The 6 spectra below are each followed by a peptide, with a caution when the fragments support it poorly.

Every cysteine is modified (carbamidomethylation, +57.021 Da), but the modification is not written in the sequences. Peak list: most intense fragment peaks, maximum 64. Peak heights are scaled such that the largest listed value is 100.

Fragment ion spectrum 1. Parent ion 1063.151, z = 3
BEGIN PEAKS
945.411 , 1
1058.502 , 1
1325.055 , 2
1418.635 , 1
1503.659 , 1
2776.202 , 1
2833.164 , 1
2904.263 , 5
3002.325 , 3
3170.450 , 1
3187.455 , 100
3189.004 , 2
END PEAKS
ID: AIVAGDQNVEYKGTVWHKDCFTCSNCK 0.60; or something unlisted 0.40
Annotated peaks:
  2776.202 y22
  2833.164 y23
  2904.263 y24
  3187.455 precursor

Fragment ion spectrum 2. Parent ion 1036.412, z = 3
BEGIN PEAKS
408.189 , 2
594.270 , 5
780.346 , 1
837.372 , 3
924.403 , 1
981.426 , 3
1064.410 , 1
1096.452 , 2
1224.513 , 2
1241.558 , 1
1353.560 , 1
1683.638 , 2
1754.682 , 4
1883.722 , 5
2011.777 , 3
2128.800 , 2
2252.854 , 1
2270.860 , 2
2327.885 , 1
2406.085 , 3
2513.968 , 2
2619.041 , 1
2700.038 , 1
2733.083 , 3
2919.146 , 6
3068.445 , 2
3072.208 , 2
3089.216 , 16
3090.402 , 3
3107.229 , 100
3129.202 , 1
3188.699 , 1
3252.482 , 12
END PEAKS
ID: FLELFYM[+15.9949]YDDDGYQSYCTVCCEGR 0.60; or something unlisted 0.40
Annotated peaks:
  1353.560 b10
  1754.682 y14
  2327.885 b18
  2700.038 y21-H2O
  3107.229 precursor

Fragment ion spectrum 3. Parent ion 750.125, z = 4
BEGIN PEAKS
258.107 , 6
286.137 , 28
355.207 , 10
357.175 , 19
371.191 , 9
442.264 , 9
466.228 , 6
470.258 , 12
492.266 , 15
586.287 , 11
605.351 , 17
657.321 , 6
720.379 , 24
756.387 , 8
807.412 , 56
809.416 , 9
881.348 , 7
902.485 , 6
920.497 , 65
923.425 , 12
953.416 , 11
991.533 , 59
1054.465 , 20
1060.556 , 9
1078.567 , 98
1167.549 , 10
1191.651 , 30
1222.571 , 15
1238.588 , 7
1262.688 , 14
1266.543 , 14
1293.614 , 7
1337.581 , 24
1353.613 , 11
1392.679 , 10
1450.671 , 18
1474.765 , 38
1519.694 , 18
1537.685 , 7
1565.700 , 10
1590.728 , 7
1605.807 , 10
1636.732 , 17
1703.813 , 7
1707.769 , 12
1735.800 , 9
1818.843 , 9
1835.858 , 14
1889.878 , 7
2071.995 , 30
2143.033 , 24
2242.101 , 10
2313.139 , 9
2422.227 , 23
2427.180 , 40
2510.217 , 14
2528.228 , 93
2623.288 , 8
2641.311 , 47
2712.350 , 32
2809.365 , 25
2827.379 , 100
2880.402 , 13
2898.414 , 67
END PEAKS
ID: no confident match

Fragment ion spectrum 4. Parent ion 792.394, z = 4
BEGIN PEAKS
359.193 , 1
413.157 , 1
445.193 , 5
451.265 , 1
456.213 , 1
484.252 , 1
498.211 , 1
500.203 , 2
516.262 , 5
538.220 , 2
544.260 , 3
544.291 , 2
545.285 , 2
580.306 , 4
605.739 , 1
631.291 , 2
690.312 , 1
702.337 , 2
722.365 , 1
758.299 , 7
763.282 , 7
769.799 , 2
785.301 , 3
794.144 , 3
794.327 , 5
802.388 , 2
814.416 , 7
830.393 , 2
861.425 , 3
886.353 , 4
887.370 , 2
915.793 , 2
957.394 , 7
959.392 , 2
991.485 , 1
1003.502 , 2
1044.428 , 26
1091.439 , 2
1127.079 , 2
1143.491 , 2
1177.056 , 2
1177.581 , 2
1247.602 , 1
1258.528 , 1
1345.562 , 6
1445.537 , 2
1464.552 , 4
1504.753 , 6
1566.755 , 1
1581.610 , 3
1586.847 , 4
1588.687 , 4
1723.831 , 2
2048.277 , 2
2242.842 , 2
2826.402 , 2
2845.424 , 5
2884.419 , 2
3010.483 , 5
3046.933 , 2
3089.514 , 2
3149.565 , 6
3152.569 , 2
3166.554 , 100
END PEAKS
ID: not identified

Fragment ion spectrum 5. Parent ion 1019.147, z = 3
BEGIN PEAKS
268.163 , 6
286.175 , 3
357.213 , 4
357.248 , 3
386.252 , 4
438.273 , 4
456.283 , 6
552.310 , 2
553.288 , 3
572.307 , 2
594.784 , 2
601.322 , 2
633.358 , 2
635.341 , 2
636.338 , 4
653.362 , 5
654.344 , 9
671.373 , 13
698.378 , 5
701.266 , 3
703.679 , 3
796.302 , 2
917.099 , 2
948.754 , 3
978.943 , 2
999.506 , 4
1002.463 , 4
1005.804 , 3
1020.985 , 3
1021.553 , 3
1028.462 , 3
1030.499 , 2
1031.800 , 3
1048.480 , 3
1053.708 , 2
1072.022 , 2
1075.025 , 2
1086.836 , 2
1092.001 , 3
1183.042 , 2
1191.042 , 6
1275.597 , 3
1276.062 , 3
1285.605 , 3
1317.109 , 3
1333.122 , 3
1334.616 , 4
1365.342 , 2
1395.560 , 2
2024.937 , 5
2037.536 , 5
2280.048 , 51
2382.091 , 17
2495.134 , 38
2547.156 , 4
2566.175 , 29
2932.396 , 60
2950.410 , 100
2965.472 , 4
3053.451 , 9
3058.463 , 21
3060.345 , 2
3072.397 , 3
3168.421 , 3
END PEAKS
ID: unassigned

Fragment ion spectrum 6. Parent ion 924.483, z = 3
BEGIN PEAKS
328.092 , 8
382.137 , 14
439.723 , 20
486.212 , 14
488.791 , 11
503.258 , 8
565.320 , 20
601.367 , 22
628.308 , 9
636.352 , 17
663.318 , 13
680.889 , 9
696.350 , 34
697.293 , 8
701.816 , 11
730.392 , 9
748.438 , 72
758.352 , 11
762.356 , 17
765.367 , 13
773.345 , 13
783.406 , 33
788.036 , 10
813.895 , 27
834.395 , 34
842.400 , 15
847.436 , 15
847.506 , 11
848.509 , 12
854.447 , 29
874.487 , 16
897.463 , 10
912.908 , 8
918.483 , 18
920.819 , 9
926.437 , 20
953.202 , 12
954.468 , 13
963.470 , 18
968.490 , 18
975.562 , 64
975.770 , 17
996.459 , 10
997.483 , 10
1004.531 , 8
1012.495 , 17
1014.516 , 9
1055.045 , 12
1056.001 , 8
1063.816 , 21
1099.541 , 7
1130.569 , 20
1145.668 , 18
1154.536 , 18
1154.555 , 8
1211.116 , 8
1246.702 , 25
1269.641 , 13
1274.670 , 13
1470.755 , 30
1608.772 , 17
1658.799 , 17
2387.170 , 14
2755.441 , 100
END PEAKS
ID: not identified

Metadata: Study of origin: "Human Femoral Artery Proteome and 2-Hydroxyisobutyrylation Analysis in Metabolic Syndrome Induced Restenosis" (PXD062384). Sampled organism(s): Homo sapiens. Enzyme: trypsin. Analysis was carried out on timsTOF Pro. Note that fragments of known charge are reported as if singly charged.